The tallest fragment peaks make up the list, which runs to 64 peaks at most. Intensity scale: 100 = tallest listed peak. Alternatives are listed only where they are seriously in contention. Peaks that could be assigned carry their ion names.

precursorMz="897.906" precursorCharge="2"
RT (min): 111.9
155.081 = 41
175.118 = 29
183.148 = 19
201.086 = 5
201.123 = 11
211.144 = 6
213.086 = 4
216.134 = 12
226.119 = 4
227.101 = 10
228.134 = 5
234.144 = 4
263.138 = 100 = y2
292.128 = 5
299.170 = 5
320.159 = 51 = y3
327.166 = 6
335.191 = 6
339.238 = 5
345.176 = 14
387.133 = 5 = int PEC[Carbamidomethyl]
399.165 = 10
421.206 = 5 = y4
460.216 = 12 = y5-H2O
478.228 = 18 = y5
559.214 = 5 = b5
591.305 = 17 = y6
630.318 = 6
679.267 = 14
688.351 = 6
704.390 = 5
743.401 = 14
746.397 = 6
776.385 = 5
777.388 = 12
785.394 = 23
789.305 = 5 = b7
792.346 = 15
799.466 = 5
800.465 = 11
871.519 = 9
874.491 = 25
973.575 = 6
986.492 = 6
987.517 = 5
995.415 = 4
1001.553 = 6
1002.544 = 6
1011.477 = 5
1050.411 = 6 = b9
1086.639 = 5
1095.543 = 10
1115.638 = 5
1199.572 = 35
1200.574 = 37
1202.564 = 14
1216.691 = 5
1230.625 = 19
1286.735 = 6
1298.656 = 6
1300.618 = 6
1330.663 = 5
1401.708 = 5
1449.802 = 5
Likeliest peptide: APEC[Carbamidomethyl]TTENFGPIGTGPF, probability 99%
Explained intensity: 29%
Cleavages seen: 8 of 16
Protein: Peptide/opine/nickel uptake family ABC transporter, periplasmic substrate-binding protein (SPO2814, Q5LPN4)
Taxon: Ruegeria pomeroyi
Precursor neutral mass: 1793.797 Da
Specificity: one end was not made by the enzyme
Stretches of unproven order: A1-T5, T6-E7, N8-F9, G10-P11, P16-F17

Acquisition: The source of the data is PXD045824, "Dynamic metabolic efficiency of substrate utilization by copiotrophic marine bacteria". The study covers Alteromonas macleodii and Ruegeria pomeroyi DSS-3. Recorded for this sample: strain: DSS-3; material: cells; medium: acetate. Digestion of the proteins employed trypsin. MS used: Orbitrap Fusion.